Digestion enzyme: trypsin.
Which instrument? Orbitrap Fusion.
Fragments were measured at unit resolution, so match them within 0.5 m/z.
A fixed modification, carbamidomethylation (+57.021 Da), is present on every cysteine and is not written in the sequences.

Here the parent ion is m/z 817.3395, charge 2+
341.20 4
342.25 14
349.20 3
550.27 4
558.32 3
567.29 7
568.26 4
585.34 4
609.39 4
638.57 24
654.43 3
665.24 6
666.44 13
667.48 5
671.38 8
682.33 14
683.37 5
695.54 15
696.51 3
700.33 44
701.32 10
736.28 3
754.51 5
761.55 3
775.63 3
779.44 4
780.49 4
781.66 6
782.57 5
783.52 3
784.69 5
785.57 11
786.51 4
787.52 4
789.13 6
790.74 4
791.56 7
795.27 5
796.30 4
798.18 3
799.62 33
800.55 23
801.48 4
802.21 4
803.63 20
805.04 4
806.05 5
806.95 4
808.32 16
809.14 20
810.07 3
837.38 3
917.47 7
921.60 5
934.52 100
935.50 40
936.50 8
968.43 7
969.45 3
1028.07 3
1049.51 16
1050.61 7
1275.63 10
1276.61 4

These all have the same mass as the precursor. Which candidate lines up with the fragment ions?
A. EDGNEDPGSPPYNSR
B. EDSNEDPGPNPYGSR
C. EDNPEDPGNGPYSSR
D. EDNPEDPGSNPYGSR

Select C (EDNPEDPGNGPYSSR).

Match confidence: confident
Fragment assignments: y3 349.20; y5 609.39; y6 666.44; y7 780.49; y9 934.52; y10 1049.51; y12 1275.63; y12++ 638.57; y13++ 695.54; b5 585.34; b6 700.33; b9 968.43; y9-NH3 917.47; b3-H2O 341.20; b3-NH3 342.25; b5-H2O 567.29; b6-H2O 682.33; b7-H2O 779.44; prec-H2O++ 808.32; y6 isotope 667.48; b6 isotope 701.32; y9 isotope 935.50; b9 isotope 969.45; y10 isotope 1050.61; y12 isotope 1276.61